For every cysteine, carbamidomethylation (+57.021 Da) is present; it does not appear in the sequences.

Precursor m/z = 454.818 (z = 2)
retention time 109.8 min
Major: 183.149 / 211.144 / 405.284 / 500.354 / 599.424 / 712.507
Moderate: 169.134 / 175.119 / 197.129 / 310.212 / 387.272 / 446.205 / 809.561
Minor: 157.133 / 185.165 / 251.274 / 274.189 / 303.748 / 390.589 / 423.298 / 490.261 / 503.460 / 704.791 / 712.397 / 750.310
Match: VPLVLLVR
How sure: 99%
Mods: none
Formula: C44H81N11O9
Calculated monoisotopic mass: 907.6219 Da
Bonds covered: 7 of 7
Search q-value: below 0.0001
From protein: Flavin prenyltransferase UbiX (ubiX, O66811)
Protein positions: 119-126
Observed mass: 907.621 Da
Fragment assignments:
599.424 → y5
712.507 → y6
405.284 → y7++
183.149 → internal PL-CO
500.354 → y4
211.144 → internal PL
809.561 → y7
310.212 → b3
387.272 → y3
169.134 → a2
175.119 → y1
197.129 → b2
423.298 → internal PLVL
274.189 → y2

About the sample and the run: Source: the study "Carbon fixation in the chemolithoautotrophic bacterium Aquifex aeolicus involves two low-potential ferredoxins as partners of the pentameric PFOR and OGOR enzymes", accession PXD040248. Species sampled: Aquifex aeolicus. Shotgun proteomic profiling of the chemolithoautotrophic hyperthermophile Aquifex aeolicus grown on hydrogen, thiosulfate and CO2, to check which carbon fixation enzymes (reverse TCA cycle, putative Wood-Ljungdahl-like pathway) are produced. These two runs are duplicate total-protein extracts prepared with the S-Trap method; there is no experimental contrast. Sample details: strain: VF5; material: cells; medium: SME mineral medium with H2/CO2 and thiosulfate; time: late exponential phase; extract: soluble fraction. enzyme=trypsin. Instrument: Q Exactive, HCD.